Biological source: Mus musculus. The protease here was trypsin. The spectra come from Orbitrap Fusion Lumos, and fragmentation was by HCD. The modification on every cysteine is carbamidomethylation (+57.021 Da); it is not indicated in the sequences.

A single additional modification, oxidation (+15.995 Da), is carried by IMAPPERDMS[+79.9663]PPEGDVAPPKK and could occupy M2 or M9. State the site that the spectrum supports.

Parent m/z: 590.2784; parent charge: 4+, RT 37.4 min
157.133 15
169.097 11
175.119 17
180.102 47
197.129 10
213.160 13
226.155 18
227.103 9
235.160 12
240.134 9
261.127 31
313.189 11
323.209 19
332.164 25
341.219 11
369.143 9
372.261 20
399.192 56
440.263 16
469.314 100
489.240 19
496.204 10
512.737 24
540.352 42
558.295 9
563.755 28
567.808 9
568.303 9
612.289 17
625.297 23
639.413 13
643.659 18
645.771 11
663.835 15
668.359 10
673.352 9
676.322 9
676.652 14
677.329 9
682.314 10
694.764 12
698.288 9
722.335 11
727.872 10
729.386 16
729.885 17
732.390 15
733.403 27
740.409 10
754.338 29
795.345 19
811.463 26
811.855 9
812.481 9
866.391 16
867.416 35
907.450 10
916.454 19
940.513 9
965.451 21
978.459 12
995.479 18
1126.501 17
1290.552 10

The modification is on M2: IM[+15.9949]APPERDMS[+79.9663]PPEGDVAPPKK. The fragment evidence, b2 at 261.127, b3 at 332.164 and y17^2+ at 965.451, agrees with M2 but not with M9.

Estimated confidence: almost certain
Interpreted peaks: [(469.314, "y4"), (540.352, "y5"), (261.127, "b2"), (563.755, "b10-H3PO4^2+"), (811.463, "y8"), (332.164, "b3"), (965.451, "y17^2+"), (372.261, "y3"), (323.209, "int PPK"), (916.454, "y17-H3PO4^2+"), (612.289, "b11-H3PO4^2+"), (1126.501, "b10-H3PO4"), (676.652, "y18^3+ isotope"), (639.413, "y6"), (235.160, "y4^2+"), (496.204, "int PPEGD"), (197.129, "b2-CH4SO"), (940.513, "y9"), (676.322, "y18^3+"), (567.808, "y11^2+")]